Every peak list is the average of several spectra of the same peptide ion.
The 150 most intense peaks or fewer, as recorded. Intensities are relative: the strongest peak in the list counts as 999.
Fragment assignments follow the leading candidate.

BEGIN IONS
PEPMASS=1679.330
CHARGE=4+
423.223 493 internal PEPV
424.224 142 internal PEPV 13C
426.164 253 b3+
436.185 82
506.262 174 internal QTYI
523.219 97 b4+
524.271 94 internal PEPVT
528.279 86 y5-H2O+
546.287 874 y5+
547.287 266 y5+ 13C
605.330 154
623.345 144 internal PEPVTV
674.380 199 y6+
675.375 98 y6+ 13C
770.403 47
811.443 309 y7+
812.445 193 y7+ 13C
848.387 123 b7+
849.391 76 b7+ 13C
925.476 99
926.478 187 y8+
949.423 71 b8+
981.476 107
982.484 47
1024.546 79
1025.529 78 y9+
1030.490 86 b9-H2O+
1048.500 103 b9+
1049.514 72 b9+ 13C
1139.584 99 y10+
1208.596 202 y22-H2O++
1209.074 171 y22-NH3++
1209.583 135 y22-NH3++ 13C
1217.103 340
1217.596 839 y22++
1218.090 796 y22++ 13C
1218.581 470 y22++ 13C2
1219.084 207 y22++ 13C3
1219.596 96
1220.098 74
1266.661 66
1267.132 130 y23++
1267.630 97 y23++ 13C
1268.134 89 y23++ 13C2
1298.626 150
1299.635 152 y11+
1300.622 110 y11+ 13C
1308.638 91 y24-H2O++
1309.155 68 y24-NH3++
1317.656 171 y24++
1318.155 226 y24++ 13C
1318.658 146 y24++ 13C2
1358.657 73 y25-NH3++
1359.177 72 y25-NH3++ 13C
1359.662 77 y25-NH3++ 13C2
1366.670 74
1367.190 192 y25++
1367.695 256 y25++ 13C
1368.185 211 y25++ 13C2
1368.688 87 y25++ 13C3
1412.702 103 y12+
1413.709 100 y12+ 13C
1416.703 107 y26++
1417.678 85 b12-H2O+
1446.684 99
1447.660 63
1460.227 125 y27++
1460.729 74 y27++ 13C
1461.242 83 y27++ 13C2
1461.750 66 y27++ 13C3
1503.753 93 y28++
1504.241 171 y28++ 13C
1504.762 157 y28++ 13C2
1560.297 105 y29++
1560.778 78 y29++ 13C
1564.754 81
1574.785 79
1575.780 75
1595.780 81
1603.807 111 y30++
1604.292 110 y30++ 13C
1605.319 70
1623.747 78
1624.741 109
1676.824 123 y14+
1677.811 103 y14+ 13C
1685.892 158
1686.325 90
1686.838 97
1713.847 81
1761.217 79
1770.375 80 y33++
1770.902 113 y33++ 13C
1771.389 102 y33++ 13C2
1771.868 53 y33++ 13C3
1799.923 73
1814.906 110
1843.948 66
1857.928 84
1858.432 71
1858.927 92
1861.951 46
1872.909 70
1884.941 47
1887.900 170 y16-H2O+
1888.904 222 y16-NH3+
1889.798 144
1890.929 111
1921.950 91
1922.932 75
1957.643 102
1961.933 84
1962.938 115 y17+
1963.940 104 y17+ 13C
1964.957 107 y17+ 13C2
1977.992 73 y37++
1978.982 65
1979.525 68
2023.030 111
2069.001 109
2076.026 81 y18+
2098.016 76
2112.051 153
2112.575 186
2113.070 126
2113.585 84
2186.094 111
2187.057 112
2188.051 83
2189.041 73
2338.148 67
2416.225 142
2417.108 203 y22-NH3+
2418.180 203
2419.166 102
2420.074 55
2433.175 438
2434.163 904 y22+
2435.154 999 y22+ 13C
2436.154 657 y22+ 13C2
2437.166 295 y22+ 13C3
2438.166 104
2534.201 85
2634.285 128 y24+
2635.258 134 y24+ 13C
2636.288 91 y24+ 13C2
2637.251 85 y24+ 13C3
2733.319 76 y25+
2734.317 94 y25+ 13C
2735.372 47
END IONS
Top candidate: DYFPEPVTVSWNSGALTSGVHTFPAVLQSSGLYSLSSVVTVPSSSLGTQTYIC[Carbamidomethyl]NVN[Deamidated]HKPSNTK [0.55] / DYFPEPVTVSWNSGALTSGVHTFPAVLQSSGLYSLSSVVTVPSSSLGTQTYIC[Carbamidomethyl]N[Deamidated]VNHKPSNTK [0.30]
The fragments leave the site open.

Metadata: Ion dissociation was performed by HCD.